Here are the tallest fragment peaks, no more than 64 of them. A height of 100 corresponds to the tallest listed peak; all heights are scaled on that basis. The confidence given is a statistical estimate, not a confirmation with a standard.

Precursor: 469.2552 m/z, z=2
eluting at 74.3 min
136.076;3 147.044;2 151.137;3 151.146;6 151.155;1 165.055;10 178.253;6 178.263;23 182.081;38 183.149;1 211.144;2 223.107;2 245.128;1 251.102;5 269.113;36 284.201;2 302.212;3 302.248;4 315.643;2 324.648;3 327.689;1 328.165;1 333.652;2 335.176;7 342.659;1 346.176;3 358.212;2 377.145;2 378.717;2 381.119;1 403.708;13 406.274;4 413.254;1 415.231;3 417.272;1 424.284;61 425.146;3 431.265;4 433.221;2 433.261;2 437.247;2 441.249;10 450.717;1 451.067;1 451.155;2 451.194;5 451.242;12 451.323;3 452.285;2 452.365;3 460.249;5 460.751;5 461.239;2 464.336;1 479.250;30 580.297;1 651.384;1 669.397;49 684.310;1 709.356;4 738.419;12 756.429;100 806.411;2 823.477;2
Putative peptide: LPFTPLSY
Confidence: 95%
Formula: C47H68N8O12; Precursor error: +0.2 ppm; Cleavages seen: 5 of 7; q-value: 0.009; Species: Homo sapiens; Neutral mass: 936.496 Da; Order not fixed by the main ion series: L1-P2, P5-L6
Fragment matches:
136.076;3 [imm. Y] 147.044;2 [n/a] 151.137;3 [n/a] 151.146;6 [n/a] 151.155;1 [n/a] 165.055;10 [n/a] 178.253;6 [n/a] 178.263;23 [n/a] 182.081;38 [y1] 183.149;1 [a2] 211.144;2 [b2] 223.107;2 [n/a] 245.128;1 [PF internal] 251.102;5 [y2-H2O] 269.113;36 [y2] 284.201;2 [n/a] 302.212;3 [n/a] 302.248;4 [n/a] 315.643;2 [n/a] 324.648;3 [n/a] 327.689;1 [n/a] 328.165;1 [PFT-H2O internal] 333.652;2 [n/a] 335.176;7 [n/a] 342.659;1 [n/a] 346.176;3 [PFT internal] 358.212;2 [b3] 377.145;2 [n/a] 378.717;2 [n/a] 381.119;1 [n/a] 403.708;13 [n/a] 406.274;4 [n/a] 413.254;1 [n/a] 415.231;3 [n/a] 417.272;1 [n/a] 424.284;61 [n/a] 425.146;3 [n/a] 431.265;4 [n/a] 433.221;2 [n/a] 433.261;2 [n/a] 437.247;2 [n/a] 441.249;10 [b4-H2O] 450.717;1 [n/a] 451.067;1 [n/a] 451.155;2 [n/a] 451.194;5 [n/a] 451.242;12 [n/a] 451.323;3 [n/a] 452.285;2 [n/a] 452.365;3 [n/a] 460.249;5 [precursor-H2O^2+] 460.751;5 [precursor-H2O^2+ iso1] 461.239;2 [y4-H2O] 464.336;1 [n/a] 479.250;30 [y4] 580.297;1 [y5] 651.384;1 [b6-H2O] 669.397;49 [b6] 684.310;1 [n/a] 709.356;4 [y6-H2O] 738.419;12 [b7-H2O] 756.429;100 [b7] 806.411;2 [y7-H2O] 823.477;2 [n/a]

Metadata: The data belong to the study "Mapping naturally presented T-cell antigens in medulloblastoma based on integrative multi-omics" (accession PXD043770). Sample origin: Homo sapiens. Experimental condition: material: brain tumor tissue; clinical group: medulloblastoma; extract: HLA class I immunoprecipitation (W6/32). No digest: the peptides were measured without adding a protease. These are CID spectra acquired on Orbitrap Fusion Lumos.